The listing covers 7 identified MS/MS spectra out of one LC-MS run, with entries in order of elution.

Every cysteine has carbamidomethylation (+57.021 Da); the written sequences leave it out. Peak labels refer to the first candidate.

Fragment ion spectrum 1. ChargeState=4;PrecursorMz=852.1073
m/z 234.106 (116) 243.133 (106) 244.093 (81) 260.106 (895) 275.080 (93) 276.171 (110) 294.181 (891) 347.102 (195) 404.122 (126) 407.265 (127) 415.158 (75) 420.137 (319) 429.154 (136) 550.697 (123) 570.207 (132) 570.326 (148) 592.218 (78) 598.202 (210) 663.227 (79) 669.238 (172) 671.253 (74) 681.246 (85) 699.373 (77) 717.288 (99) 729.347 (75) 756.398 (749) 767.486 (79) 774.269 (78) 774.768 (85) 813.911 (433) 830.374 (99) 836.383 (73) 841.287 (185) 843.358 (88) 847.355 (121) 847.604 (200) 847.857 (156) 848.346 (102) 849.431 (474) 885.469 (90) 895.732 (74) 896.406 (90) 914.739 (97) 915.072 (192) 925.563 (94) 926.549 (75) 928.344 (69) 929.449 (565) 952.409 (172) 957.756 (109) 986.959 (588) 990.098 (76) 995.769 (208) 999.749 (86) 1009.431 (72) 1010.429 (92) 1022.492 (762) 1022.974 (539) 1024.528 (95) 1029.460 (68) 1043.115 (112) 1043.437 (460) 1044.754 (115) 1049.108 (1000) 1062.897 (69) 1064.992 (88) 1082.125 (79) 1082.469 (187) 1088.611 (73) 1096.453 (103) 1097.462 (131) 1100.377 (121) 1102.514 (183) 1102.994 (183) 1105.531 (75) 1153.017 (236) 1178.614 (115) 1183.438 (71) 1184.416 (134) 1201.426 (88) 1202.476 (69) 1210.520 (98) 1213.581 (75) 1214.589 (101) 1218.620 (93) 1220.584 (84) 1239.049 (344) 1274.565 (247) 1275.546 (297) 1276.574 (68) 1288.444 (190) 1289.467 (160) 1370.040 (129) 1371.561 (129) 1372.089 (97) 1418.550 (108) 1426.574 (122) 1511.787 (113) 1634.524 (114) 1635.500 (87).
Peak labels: 244.093 internal-NE | 260.106 b2+ | 275.080 internal-CN | 276.171 y2-H2O+ | 294.181 y2+ | 347.102 internal-CAD | 404.122 internal-CNE | 407.265 y3+ | 420.137 b3+ | 429.154 b7++ | 550.697 b10++ | 570.326 y4+ | 592.218 b11-H2O++ | 663.227 b5+ | 681.246 b12++ | 699.373 y5+ | 729.347 internal-PPEEYI | 756.398 y12++ | 774.269 b14++ | 774.768 b14++ M+1 | 813.911 y13++ | 847.355 p-H2O++++ | 847.604 p-NH3++++ | 847.857 p-NH3++++ M+1 | 849.431 y14++ | 895.732 y23+++ | 914.739 y24+++ | 915.072 y24+++ M+1 | 928.344 b8+ | 929.449 y15++ | 957.756 y25+++ | 986.959 y16++ | 995.769 y26+++ | 1022.492 y17++ | 1049.108 y27+++ | 1082.125 y28+++ | 1082.469 y28+++ M+1 | 1100.377 b10+ | 1102.514 y18++ | 1153.017 y19++ | 1178.614 y9+ | 1183.438 b11-H2O+ | 1184.416 b11-NH3+ | 1201.426 b11+ | 1210.520 y20++ | 1239.049 y21++ | 1274.565 y22++ | 1511.787 y12+
Candidates:
* CVCNEGHAGDTCADCADGYIRPPEEYIFK as its M+1 isotope 99%

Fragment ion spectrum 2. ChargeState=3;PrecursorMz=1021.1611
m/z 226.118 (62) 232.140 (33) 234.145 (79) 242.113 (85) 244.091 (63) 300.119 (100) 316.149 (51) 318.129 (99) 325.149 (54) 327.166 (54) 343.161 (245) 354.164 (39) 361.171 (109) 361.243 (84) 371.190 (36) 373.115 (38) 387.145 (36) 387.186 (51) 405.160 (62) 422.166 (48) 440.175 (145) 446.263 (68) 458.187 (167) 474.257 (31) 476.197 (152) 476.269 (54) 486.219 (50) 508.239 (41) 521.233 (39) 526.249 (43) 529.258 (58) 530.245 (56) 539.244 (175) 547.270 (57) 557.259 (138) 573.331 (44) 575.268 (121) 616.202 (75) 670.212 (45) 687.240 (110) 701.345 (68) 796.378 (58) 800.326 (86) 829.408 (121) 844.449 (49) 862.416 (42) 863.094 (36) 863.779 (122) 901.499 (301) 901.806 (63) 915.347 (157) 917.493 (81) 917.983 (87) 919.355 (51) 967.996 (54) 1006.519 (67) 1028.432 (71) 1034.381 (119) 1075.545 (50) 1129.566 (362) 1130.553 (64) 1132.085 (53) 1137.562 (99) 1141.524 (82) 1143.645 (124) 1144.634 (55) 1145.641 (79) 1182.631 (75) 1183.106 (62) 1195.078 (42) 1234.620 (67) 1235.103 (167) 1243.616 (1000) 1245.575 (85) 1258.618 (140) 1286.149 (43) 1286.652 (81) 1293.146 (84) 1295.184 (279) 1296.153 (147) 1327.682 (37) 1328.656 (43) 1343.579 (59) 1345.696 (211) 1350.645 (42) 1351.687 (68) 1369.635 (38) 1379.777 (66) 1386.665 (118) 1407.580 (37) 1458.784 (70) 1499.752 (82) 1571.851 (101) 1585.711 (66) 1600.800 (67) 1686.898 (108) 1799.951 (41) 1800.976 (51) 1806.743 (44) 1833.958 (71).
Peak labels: 242.113 b3-H2O+ | 300.119 internal-TTD-H2O | 316.149 internal-TDV | 318.129 internal-TTD | 343.161 b4-H2O+ | 361.171 b4+ | 361.243 y3+ | 373.115 internal-PDC | 405.160 internal-STTD | 458.187 b5-H2O+ | 476.197 b5+ | 476.269 y4+ | 547.270 a6+ | 557.259 b6-H2O+ | 575.268 b6+ | 616.202 internal-PDCNE | 687.240 internal-PDCNEA | 901.499 y8+ | 1137.562 y20++ | 1143.645 y10+ | 1195.078 y21++ | 1234.620 y22-H2O++ | 1235.103 y22-NH3++ | 1243.616 y22++ | 1293.146 y23++ | 1327.682 y12-H2O+ | 1328.656 y12-NH3+ | 1345.696 y12+ | 1350.645 b25++ | 1458.784 y13+ | 1571.851 y14+ | 1686.898 y15+ | 1799.951 y16+
Candidates:
* ASTTDVPDCNEAIDLISDNKPNTLDTLK as its M+1 isotope 99%

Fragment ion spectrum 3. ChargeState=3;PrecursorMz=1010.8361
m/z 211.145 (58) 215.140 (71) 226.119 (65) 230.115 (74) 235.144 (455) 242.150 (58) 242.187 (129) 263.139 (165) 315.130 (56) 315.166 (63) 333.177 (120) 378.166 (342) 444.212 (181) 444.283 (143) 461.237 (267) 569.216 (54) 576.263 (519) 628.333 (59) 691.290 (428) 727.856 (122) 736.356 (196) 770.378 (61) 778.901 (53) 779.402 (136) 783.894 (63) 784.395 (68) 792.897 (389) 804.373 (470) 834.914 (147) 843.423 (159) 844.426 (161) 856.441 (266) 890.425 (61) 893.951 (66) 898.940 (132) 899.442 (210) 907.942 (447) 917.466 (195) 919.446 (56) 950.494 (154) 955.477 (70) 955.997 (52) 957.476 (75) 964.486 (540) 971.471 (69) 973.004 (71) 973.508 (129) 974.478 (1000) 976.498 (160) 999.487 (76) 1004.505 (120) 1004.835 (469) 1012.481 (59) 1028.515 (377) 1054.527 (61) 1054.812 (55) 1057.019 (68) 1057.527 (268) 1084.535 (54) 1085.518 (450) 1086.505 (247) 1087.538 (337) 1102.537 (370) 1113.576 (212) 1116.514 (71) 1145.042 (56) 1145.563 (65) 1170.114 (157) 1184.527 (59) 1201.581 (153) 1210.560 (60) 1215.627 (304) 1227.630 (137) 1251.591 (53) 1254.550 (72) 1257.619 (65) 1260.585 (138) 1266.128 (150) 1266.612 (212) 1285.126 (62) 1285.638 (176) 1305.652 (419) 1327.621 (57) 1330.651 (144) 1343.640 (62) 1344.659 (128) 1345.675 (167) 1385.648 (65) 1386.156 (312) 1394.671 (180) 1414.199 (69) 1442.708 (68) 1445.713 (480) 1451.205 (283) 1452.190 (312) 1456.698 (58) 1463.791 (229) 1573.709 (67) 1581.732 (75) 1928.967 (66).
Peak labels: 215.140 internal-TI | 242.150 internal-LQ | 242.187 b2+ | 315.130 internal-QEG | 315.166 y3-H2O+ | 333.177 y3+ | 444.212 y4-NH3+ | 461.237 y4+ | 576.263 y5+ | 628.333 b5+ | 691.290 y6+ | 736.356 b12++ | 783.894 b13-H2O++ | 784.395 b13-NH3++ | 792.897 b13++ | 804.373 y7+ | 834.914 b14-NH3++ | 843.423 b14++ | 856.441 b7+ | 898.940 b15-H2O++ | 899.442 y8-H2O+ | 907.942 b15++ | 917.466 y8+ | 955.477 b16-H2O++ | 964.486 b16++ | 971.471 b8+ | 974.478 y9+ | 1004.505 p-H2O+++ | 1004.835 p-NH3+++ | 1028.515 b17++ | 1057.019 b18++ | 1057.527 b18++ M+1 | 1084.535 y10-H2O+ | 1085.518 y10-NH3+ | 1087.538 y19++ | 1102.537 y10+ | 1113.576 b19++ | 1145.042 y20++ | 1170.114 b20++ | 1201.581 y21++ | 1215.627 y11+ | 1227.630 b21++ | 1266.128 y22++ | 1285.126 b22++ | 1285.638 b22++ M+1 | 1327.621 y12-NH3+ | 1330.651 y23++ | 1344.659 y12+ | 1385.648 y24-H2O++ | 1386.156 y24-NH3++ | 1394.671 y24++ | 1442.708 y25-NH3++ | 1445.713 y13+ | 1451.205 y25++
Candidates:
* KLQEELDDRENTITELQGLLDDQEGK as its M+1 isotope 99%

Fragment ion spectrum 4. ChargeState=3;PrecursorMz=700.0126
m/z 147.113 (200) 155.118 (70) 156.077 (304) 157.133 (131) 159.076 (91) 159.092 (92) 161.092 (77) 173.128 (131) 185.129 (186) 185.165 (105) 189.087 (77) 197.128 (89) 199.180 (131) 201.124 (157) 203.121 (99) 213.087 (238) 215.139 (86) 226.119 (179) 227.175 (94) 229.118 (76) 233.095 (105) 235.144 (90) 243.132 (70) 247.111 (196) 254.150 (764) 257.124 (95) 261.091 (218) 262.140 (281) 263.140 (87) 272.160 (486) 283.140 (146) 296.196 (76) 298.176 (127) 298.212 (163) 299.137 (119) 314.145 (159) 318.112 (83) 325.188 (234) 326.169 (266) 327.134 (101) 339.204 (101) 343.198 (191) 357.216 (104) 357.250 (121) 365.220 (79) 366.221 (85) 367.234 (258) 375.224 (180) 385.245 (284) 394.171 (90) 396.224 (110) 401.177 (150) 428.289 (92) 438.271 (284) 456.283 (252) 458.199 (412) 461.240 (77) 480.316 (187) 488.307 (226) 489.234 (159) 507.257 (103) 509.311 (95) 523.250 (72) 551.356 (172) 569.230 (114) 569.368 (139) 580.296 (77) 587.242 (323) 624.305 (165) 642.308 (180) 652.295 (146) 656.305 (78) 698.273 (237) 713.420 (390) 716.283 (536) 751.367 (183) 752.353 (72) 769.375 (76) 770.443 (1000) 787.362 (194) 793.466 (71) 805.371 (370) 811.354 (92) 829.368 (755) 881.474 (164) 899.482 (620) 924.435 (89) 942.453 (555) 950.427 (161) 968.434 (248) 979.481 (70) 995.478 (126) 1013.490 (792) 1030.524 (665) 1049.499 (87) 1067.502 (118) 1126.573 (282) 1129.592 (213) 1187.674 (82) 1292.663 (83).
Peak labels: 147.113 y1+ | 161.092 a2+ | 189.087 b2+ | 262.140 y2+ | 283.140 internal-GPQ | 299.137 b3-H2O+ | 318.112 internal-MEG | 326.169 internal-PDI | 339.204 internal-PQL | 357.216 y6++ | 375.224 y3+ | 396.224 internal-GPQL | 488.307 y4+ | 489.234 internal-PDIY | 507.257 y9-NH3++ | 624.305 b6-H2O+ | 642.308 b6+ | 652.295 internal-PDIYY | 713.420 y6+ | 751.367 internal-PDIYYV | 770.443 y7+ | 787.362 b7-H2O+ | 805.371 b7+ | 881.474 y8-H2O+ | 899.482 y8+ | 950.427 b8-H2O+ | 968.434 b8+ | 1013.490 y9-NH3+ | 1030.524 y9+ | 1049.499 b9-H2O+ | 1067.502 b9+ | 1129.592 y10+ | 1292.663 y11+
Candidates:
* TSQPDIYYVMEGPQLLDK as its M+1 isotope 99%

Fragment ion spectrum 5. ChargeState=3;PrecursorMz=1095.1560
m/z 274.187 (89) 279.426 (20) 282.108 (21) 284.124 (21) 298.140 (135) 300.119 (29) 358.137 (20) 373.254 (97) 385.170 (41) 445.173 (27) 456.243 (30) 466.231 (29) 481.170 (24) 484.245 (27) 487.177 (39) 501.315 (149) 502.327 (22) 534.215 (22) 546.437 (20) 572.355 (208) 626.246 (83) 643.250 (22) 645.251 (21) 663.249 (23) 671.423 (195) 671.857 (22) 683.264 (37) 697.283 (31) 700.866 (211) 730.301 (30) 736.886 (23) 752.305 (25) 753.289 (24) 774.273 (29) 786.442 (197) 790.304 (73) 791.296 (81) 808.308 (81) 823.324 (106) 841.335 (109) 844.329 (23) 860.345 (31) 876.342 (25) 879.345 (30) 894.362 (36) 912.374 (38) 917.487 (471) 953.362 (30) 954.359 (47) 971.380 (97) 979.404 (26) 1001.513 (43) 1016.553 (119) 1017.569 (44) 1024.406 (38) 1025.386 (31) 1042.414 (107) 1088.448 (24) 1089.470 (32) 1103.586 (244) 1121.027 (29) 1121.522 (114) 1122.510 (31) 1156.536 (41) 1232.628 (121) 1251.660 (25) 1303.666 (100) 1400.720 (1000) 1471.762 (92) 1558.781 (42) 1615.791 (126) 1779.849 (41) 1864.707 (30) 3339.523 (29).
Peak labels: 274.187 y2+ | 282.108 internal-PDS-H2O | 284.124 internal-APD | 298.140 internal-PAE | 300.119 internal-PDS | 358.137 b4+ | 373.254 y3+ | 385.170 internal-PAES | 487.177 b5+ | 501.315 y4+ | 572.355 y5+ | 626.246 internal-PDSYY | 645.251 b7+ | 671.423 y6+ | 683.264 internal-PDSYYG | 700.866 y13++ | 786.442 y7+ | 790.304 b8-H2O+ | 791.296 b8-NH3+ | 808.308 b8+ | 917.487 y8+ | 953.362 b9-H2O+ | 954.359 b9-NH3+ | 971.380 b9+ | 1016.553 y9+ | 1024.406 b10-H2O+ | 1025.386 b10-NH3+ | 1042.414 b10+ | 1103.586 y10+ | 1121.027 y21++ | 1121.522 y21++ M+1 | 1156.536 y22++ | 1232.628 y11+ | 1303.666 y12+ | 1400.720 y13+ | 1471.762 y14+ | 1558.781 y15+ | 1615.791 y16+ | 1864.707 b18-H2O+
Candidates:
* GANDESAYYAPDSYYGSAPAESVMDVAQVVR as its M+1 isotope 99%

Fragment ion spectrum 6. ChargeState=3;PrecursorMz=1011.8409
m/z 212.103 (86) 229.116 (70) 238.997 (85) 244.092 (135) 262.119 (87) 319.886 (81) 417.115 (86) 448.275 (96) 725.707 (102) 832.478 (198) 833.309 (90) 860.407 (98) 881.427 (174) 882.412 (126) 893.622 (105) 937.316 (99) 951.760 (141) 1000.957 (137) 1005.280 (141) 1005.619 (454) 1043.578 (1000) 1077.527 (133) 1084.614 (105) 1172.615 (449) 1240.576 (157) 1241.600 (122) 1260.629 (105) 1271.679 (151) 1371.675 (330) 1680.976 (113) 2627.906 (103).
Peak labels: 212.103 internal-PN | 229.116 b2+ | 244.092 internal-NE | 262.119 internal-FN | 448.275 y4+ | 832.478 y8+ | 881.427 b15++ | 1043.578 y10+ | 1077.527 y19++ | 1172.615 y11+ | 1240.576 b11-H2O+ | 1271.679 y12+ | 1371.675 b12+
Candidates:
* DILASHEIESYLFNEVEPNPSTVTVTK as its M+1 isotope 90%

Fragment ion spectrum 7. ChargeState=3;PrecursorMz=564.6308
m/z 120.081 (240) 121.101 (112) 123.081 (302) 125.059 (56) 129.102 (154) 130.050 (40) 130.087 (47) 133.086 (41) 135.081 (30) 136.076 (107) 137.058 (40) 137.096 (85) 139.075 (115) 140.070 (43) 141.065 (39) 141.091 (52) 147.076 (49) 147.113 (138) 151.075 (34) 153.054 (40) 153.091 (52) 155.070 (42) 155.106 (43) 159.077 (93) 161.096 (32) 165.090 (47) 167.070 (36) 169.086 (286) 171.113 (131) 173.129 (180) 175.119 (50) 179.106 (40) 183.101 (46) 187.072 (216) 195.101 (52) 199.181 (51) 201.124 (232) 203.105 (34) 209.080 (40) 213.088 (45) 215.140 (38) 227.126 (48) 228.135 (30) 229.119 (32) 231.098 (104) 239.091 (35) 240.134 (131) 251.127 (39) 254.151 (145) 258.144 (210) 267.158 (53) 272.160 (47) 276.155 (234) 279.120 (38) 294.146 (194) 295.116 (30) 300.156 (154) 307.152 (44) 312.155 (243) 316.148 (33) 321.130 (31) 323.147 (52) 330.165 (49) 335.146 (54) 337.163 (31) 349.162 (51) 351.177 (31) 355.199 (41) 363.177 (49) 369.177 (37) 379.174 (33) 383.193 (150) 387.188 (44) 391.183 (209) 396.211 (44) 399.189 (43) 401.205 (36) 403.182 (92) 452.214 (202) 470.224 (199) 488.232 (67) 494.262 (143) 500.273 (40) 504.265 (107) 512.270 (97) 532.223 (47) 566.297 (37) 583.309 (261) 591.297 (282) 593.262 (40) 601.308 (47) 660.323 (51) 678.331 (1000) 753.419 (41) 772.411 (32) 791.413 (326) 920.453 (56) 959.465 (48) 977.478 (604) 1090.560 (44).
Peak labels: 129.102 y1-H2O+ | 130.087 y1-NH3+ | 141.065 internal-AS-H2O | 147.113 y1+ | 159.077 internal-AS | 171.113 internal-VA | 173.129 internal-TV-CO | 187.072 internal-GE | 201.124 internal-TV | 203.105 a2+ | 213.088 b2-H2O+ | 229.119 internal-LD | 231.098 b2+ | 254.151 internal-TVA-H2O | 258.144 y2-H2O+ | 272.160 internal-TVA | 276.155 y2+ | 300.156 internal-IGE | 312.155 b3-H2O+ | 316.148 internal-SLD | 330.165 b3+ | 383.193 b4-H2O+ | 387.188 internal-GEIS | 391.183 y3+ | 396.211 y7++ | 401.205 b4+ | 403.182 internal-SSLD | 452.214 y8-NH3++ | 470.224 b5-H2O+ | 488.232 b5+ | 504.265 y4+ | 583.309 b6-H2O+ | 591.297 y5+ | 660.323 y6-H2O+ | 678.331 y6+ | 753.419 b8-H2O+ | 772.411 y15-H2O++ | 791.413 y7+ | 920.453 y8+ | 959.465 y9-H2O+ | 977.478 y9+ | 1090.560 y10+
Candidates:
* ETVASIIGEISSLDEK as its M+1 isotope 99%

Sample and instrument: Derived from Giardia lamblia ATCC 50803. Conditions of this sample: material: trophozoite cells; medium: TYI-S-33; strain: WB-C6; genotype: parental, metronidazole sensitive. Enzymatic digestion was performed using trypsin. Instrument and fragmentation method: Q Exactive Plus, HCD.